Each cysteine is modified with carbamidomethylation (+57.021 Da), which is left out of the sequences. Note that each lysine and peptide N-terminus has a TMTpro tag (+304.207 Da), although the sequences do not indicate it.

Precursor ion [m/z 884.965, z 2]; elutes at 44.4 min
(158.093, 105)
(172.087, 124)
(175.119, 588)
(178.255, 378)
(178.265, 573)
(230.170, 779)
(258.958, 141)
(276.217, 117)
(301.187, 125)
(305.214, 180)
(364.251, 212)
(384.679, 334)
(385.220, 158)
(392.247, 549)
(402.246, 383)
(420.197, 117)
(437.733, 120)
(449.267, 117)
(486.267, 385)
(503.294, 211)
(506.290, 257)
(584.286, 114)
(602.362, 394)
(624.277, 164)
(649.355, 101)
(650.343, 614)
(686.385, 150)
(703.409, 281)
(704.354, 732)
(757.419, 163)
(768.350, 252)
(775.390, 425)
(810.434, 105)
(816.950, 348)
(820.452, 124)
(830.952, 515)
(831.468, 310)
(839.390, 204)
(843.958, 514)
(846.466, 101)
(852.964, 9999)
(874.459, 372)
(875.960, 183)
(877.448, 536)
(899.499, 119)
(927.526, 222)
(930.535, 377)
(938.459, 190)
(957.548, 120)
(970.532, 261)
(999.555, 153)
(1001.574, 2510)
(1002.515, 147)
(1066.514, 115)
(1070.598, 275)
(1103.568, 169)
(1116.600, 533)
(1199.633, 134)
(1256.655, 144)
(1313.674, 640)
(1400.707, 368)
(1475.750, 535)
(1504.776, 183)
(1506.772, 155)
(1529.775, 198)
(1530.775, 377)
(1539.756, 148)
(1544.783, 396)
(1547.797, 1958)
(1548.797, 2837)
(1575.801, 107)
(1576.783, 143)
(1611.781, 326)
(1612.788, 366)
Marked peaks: 175.119 [y1], 402.246 [y4], 503.294 [y5], 602.362 [y6], 703.409 [y7], 831.468 [y8], 930.535 [y9], 1001.574 [y10], 1116.600 [y11], 392.247 [b1], 449.267 [b2], 506.290 [b3], 768.350 [b5], 839.390 [b6], 938.459 [b7], 1066.514 [b8], 158.093 [y1-NH3], 385.220 [y4-NH3], 486.267 [y5-NH3], 686.385 [y7-NH3], 1199.633 [y12-CH4SO], 1256.655 [y13-CH4SO], 1313.674 [y14-CH4SO], 704.354 [b5-CH4SO], 775.390 [b6-CH4SO], 874.459 [b7-CH4SO], 1002.515 [b8-CH4SO], 1103.568 [b9-CH4SO], 1576.783 [b14-H2O], 364.251 [a1], 852.964 [precursor-CH4SO^2+], 875.960 [precursor-H2O^2+], 305.214 [cleaved tag]
Call: SGGM(ox)DAVQTVTGGLR
Estimated probability: 99%
Also possible: none
Molecular formula: C66[13C]7H126N20[15N]2O26S | Theoretical neutral mass: 1767.9110 Da | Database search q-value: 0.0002 | Source protein: EH domain-containing protein 4 (Ehd4, Q9EQP2) | Position in protein: 15-29 | Species: Mus musculus | Precursor neutral mass: 1767.915 Da | Stretches of unproven order: G12-L14

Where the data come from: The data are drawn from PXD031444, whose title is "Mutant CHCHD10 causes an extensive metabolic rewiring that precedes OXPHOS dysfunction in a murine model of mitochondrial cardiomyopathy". The sample was sourced from Mus musculus. Recorded for this sample: material: heart. Protease: trypsin. Instrument: Orbitrap Fusion Lumos; fragmentation: HCD.